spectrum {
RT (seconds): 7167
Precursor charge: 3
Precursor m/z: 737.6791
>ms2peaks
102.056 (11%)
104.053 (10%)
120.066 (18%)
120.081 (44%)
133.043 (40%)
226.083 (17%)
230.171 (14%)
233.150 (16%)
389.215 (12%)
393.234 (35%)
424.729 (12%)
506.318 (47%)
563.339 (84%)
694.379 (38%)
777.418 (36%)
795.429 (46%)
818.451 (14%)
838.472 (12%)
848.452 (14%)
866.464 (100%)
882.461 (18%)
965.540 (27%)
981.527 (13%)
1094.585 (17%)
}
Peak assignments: y1 (120.066), y2 (233.150), b1 (393.234), b2 (506.318), b3 (563.339), b4 (694.379), b5 (795.429), b6 (866.464), b7 (965.540), b8 (1094.585), y1-18 (102.056), b5-18 (777.418), b6-18 (848.452), a6 (838.472), immonium M (104.053), immonium F (120.081), immonium C(cam) (133.043), tag ion (230.171)
Sequences that fit:
- (tmt)-YIGMTAVENM(ox)FTTGGC(cam)LT	99%
Elemental formula: C92[13C]4H152N21[15N]O31S3 | Theoretical neutral mass: 2210.0261 Da | Intensity explained: 88% | Bonds covered: 10 of 17 | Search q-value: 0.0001 | Neutral mass: 2210.015 Da

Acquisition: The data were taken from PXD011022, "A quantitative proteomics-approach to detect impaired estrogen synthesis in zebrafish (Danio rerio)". Species of origin: Danio rerio. Zebrafish were exposed for 21 days to the aromatase inhibitor fadrozole at 0, 0.1, 1 and 10 µg/L in a fish short-term reproduction assay to link aromatase inhibition with reproductive effects. Liver and gonad proteomes of each sex were quantified by TMT-6plex, with the dose groups and replicates pooled into one multiplexed run per tissue. Conditions of this sample: material: liver; time: 21 days exposure. Proteolysis: trypsin. Spectra from Q Exactive.